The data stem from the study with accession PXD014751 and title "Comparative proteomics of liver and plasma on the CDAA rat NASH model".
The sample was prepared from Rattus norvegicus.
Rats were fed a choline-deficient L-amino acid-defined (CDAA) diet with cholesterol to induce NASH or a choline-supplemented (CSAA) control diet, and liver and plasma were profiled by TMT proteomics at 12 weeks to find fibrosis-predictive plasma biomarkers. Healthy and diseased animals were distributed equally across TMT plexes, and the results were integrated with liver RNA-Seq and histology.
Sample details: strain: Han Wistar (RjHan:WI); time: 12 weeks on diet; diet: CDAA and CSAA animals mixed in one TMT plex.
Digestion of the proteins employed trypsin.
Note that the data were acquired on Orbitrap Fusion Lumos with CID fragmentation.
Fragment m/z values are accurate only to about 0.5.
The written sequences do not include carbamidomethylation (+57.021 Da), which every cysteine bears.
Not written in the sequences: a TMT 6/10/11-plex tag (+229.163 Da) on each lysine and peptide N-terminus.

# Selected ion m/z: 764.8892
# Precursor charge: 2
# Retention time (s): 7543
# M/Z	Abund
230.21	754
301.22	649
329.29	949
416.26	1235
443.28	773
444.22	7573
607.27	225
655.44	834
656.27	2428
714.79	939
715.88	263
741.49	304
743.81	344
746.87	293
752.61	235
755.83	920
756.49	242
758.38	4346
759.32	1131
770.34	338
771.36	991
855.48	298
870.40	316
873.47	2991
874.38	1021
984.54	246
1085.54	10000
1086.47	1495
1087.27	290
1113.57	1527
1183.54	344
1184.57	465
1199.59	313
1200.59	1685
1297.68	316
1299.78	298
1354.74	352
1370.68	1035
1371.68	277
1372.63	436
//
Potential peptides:
#1 VN(deam)PDDVGGEALGR (confident, 98%)
Intensity explained: 84%
Bond coverage: 10 of 12
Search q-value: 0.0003
Assigned peaks:
y(11): 1085.54
b(2): 444.22
y(8): 758.38
y(9): 873.47
b(4): 656.27
y(12): 1200.59
b(9): 1113.57
y(11)+i: 1086.47
y(4) or a(2): 416.26
y(8)+i: 759.32
y(9)+i: 874.38
b(5): 771.36
b(1): 329.29
p-H2O²⁺: 755.83
a(1): 301.22
b(10): 1184.57
b(12): 1354.74
y(12)-NH3: 1183.54
b(6): 870.40
b(11): 1297.68
y(8)-NH3: 741.49
y(9)-H2O: 855.48
b(8): 984.54